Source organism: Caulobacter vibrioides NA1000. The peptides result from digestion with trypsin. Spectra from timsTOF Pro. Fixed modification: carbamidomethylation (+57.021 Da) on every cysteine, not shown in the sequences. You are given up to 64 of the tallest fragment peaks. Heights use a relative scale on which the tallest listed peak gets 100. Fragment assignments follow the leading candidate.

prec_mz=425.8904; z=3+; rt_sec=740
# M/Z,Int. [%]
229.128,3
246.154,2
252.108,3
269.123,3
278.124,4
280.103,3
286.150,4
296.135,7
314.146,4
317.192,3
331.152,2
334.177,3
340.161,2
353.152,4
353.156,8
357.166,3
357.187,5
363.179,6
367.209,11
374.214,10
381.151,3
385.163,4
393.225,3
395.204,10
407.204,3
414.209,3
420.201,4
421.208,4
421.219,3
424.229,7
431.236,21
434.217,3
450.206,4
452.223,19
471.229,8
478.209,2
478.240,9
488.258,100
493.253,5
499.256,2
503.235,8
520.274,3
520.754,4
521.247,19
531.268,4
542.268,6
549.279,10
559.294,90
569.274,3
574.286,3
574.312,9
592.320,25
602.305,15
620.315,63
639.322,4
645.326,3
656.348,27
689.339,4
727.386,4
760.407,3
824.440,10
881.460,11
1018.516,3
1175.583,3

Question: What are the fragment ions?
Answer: y2 (246.154), y3 (317.192), y4 (374.214), y5 (431.236), y6 (488.258), y7 (559.294), y8 (656.348), y9 (727.386), y10 (824.440), y11 (881.460), y12 (1018.516), b4 (395.204), b5 (452.223), b6 (549.279), b7 (620.315), y2-NH3 (229.128), y4-NH3 (357.187), y5-NH3 (414.209), y6-NH3 (471.229), y7-NH3 (542.268), y8-NH3 (639.322), b5-H2O (434.217), b6-H2O (531.268), b7-H2O (602.305), a4 (367.209), a5 (424.229), a7 (592.320), int GHG (252.108), int TGH-H2O (278.124), int TGH (296.135), int PAGGG (340.161), int TGHG (353.156), int HGPA (363.179)

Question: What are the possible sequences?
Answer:
#1 VTGHGPAPAGGGAAR (0.99)

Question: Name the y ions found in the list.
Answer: y2, y3, y4, y5, y6, y7, y8, y9, y10, y11 and y12.